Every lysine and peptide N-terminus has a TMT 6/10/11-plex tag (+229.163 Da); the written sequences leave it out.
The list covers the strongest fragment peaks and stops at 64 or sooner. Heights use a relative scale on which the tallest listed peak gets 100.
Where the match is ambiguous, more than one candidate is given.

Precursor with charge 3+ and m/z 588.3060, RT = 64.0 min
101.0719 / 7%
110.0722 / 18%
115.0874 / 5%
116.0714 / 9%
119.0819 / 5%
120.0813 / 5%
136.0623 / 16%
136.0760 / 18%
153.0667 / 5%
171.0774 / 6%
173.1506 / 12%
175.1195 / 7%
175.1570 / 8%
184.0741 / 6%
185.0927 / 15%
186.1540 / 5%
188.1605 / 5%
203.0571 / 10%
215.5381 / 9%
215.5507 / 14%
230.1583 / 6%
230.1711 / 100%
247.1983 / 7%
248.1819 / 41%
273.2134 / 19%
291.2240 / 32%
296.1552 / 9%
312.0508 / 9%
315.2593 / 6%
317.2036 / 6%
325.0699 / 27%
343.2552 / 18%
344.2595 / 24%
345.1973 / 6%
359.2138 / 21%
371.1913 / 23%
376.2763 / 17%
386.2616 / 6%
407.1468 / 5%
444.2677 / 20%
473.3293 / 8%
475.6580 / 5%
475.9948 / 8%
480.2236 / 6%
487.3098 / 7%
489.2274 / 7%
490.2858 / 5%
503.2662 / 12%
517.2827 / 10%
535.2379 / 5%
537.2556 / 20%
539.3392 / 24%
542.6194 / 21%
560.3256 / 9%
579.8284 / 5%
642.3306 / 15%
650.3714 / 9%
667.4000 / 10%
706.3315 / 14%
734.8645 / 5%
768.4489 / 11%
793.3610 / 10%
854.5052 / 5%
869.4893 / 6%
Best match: DVM[+15.9949]DSTTTQKY
Estimated probability: 99%
PTMs: oxidation on M3 | Elemental formula: C69[13C]8H125N15[15N]2O27S | Calculated mass: 1761.8861 Da | Bonds covered: 8 of 10 | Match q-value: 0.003 | From protein: Pre-mRNA-processing-splicing factor 8 (PRPF8, Q6P2Q9) | Residues: 1650-1660 | Species: Homo sapiens
Fragment annotation: imm Q at 101.0719 | imm Y at 136.0760 | whole tag at 230.1711 | a(1) at 317.2036 | b(1) at 345.1973 | b(2) at 444.2677 | y(2) at 539.3392 | b(4)-64 at 642.3306 | y(3)-17 at 650.3714 | y(3) at 667.4000 | b(4) at 706.3315 | y(4) at 768.4489 | b(5) at 793.3610 | y(5) at 869.4893

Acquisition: The sample is from Homo sapiens. Sample conditions: strain: SK-MEL-28; material: cultured cells; extract: MHC class I immunoprecipitated peptides. Enzyme used for proteolysis: trypsin. MS/MS on Q Exactive HF, fragmentation by HCD.